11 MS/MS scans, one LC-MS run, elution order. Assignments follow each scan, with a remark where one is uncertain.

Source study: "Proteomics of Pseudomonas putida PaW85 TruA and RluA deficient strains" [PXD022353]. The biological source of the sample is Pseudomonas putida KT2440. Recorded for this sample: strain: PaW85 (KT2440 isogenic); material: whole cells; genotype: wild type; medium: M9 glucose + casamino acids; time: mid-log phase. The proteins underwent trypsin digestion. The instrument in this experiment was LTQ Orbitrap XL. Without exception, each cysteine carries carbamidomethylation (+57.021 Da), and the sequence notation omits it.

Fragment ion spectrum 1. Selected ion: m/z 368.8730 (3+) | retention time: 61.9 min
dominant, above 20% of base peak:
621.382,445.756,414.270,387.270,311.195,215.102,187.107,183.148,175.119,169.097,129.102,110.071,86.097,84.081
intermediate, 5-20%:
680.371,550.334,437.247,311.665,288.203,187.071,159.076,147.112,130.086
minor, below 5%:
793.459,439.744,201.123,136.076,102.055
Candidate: VDPLEHPAVK
Chance of being right: 0.99
Calculated mass: 1103.5975 Da
Precursor mass error: -0.3 ppm
Intensity explained: 61%
Assignments: imm. K-NH3 at 84.081; imm. L/I at 86.097; imm. E at 102.055; imm. H at 110.071; y1-H2O at 129.102; y1-NH3 at 130.086; y1 at 147.112; internal-PA at 169.097; a2 at 187.107; b2 at 215.102; y4 at 414.270; y8-NH3++ at 437.247; y8++ at 445.756; y6 at 680.371; y7 at 793.459

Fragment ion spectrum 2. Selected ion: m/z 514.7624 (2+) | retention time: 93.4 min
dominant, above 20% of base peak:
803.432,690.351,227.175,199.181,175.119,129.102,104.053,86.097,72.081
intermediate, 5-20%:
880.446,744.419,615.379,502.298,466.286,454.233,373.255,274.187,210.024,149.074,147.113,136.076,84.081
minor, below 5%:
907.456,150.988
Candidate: M[Oxidation]HELEVVR
Chance of being right: 0.99
Calculated mass: 1027.5121 Da
Precursor mass error: -1.8 ppm
Intensity explained: 54%
Assignments: imm. V at 72.081; imm. L/I at 86.097; imm. M at 104.053; y1 at 175.119; y2 at 274.187; y3 at 373.255; y4 at 502.298; y5 at 615.379; y6 at 744.419

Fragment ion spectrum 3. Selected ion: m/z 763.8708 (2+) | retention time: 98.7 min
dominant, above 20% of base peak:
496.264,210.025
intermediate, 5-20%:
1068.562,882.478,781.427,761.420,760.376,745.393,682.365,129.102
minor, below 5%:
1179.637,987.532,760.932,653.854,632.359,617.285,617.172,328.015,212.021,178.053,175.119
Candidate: SGEGQWTVSVPSHR
Chance of being right: 0.90
Calculated mass: 1525.7274 Da
Precursor mass error: -0.2 ppm
Intensity explained: 27%
Assignments: y1 at 175.119; y4 at 496.264; y6 at 682.365; y7 at 781.427; y8 at 882.478; y9 at 1068.562

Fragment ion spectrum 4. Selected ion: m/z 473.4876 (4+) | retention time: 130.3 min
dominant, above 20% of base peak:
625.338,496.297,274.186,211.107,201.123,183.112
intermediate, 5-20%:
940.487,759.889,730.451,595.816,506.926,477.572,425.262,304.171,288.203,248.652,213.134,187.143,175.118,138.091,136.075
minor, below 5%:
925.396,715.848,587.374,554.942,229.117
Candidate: EVGSAQEHLDSIEAHLR
Chance of being right: 0.99
Calculated mass: 1889.9232 Da
Precursor mass error: -1.0 ppm
Intensity explained: 62%
Assignments: y1 at 175.118; a2 at 201.123; b2-H2O at 211.107; y3++ at 213.134; b2 at 229.117; y4++ at 248.652; y2 at 288.203; y5-H2O++ at 304.171; y3 at 425.262; y4 at 496.297; y13+++ at 506.926; y15+++ at 554.942; y10++ at 595.816; y5 at 625.338; y12-NH3++ at 715.848; y13++ at 759.889; y8 at 940.487

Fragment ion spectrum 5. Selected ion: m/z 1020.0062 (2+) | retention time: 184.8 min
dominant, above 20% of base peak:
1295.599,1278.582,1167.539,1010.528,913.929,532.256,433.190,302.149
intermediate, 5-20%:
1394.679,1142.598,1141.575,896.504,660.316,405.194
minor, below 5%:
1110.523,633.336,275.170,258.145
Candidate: VIPGFMVQGGGFTDQMVQK
Chance of being right: 0.90
Calculated mass: 2038.0016 Da
Precursor mass error: -1.8 ppm
Intensity explained: 83%
Assignments: y2-NH3 at 258.145; y2 at 275.170; internal-PGF at 302.149; internal-PGFM at 433.190; internal-PGFMV at 532.256; y5 at 633.336; internal-PGFMVQ at 660.316; y17++ at 913.929; y10 at 1110.523; y11 at 1167.539; y12-NH3 at 1278.582; y12 at 1295.599; y13 at 1394.679

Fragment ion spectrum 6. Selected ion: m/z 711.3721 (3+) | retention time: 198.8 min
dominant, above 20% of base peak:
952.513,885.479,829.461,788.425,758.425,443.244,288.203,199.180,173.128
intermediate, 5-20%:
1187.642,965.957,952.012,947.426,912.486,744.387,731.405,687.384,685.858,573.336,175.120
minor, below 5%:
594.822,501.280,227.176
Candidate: LGSEFPLPAYATPGSAGLDLR
Chance of being right: 0.90
Calculated mass: 2131.0950 Da
Precursor mass error: -0.2 ppm
Intensity explained: 60%
Assignments: y1 at 175.120; y2 at 288.203; y9++ at 443.244; y5 at 573.336; y14-H2O++ at 685.858; y7 at 731.405; b7 at 744.387; y8 at 788.425; y9 at 885.479; b9 at 912.486

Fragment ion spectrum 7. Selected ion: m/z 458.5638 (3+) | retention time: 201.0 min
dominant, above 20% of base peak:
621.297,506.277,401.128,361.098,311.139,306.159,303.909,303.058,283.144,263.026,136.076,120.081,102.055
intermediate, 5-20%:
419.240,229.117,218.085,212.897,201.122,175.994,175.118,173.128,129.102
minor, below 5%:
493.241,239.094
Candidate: FYLSLEDSLMR
Chance of being right: 0.99
Calculated mass: 1372.6697 Da
Precursor mass error: -0.1 ppm
Intensity explained: 52%
Assignments: imm. E at 102.055; imm. F at 120.081; imm. Y at 136.076; internal-LS-CO at 173.128; y1 at 175.118; internal-LS at 201.122; a2 at 283.144; y2 at 306.159; b2 at 311.139; y3 at 419.240; b4-H2O at 493.241; y4 at 506.277; y5 at 621.297

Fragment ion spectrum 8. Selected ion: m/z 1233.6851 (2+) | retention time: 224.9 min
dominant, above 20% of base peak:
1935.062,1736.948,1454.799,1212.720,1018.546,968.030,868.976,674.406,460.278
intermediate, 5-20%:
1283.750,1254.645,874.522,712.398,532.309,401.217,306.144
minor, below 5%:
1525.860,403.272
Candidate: LLGFTPTPNAGNAPQLTVTLAELK
Chance of being right: 0.90
Calculated mass: 2465.3530 Da
Precursor mass error: +1.1 ppm
Intensity explained: 97%
Assignments: internal-GFT at 306.144; y4 at 460.278; b5 at 532.309; y6 at 674.406; b7-H2O at 712.398; y17++ at 868.976; y8 at 874.522; y19++ at 968.030; y20++ at 1018.546; y11 at 1212.720; b13 at 1254.645; y12 at 1283.750; y14 at 1454.799; y15 at 1525.860; y17 at 1736.948; y19 at 1935.062

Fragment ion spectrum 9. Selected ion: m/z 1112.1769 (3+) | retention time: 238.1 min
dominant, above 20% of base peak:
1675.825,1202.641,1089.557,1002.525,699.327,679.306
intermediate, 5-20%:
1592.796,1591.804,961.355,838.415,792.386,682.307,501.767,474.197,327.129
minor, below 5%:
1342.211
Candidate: NGEADLVSTGWAGDNGDPDNFLSPLLSCDAVK
Chance of being right: 0.60
Assignments: internal-PDN at 327.129; internal-PDNF at 474.197; y9++ at 501.767; y6 at 679.306; b7-NH3 at 682.307; b7 at 699.327; y7 at 792.386; y15++ at 838.415; y9 at 1002.525; y10 at 1089.557; y11 at 1202.641; y15 at 1675.825

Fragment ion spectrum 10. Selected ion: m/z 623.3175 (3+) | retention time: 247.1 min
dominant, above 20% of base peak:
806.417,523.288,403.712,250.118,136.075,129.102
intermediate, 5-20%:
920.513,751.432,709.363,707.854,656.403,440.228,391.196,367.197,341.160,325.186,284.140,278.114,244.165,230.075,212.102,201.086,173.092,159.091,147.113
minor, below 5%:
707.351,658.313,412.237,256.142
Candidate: NYLEWATALPWGVYGK
Chance of being right: 0.90
Calculated mass: 1866.9305 Da
Precursor mass error: +0.1 ppm
Intensity explained: 83%
Assignments: y1-H2O at 129.102; imm. Y at 136.075; y1 at 147.113; imm. W at 159.091; internal-AT at 173.092; a2 at 250.118; internal-PW-CO at 256.142; b2 at 278.114; internal-PW at 284.140; internal-PWG at 341.160; y3 at 367.197; b3 at 391.196; y7++ at 403.712; internal-PWGV at 440.228; y5 at 523.288; y6 at 709.363; y7 at 806.417

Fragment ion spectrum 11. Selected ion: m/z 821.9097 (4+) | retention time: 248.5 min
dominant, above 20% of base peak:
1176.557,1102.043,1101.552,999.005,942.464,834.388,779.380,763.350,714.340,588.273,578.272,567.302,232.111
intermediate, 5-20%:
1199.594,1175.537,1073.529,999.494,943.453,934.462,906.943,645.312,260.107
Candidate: TQKSTEEIEELIASLQHGTQQVANAMQGSR
Chance of being right: 0.60
Assignments: y5 at 578.272; b10++ at 588.273; y7 at 763.350; y8 at 834.388; y17++ at 906.943; y18++ at 942.464; y19++ at 999.005; b10 at 1175.537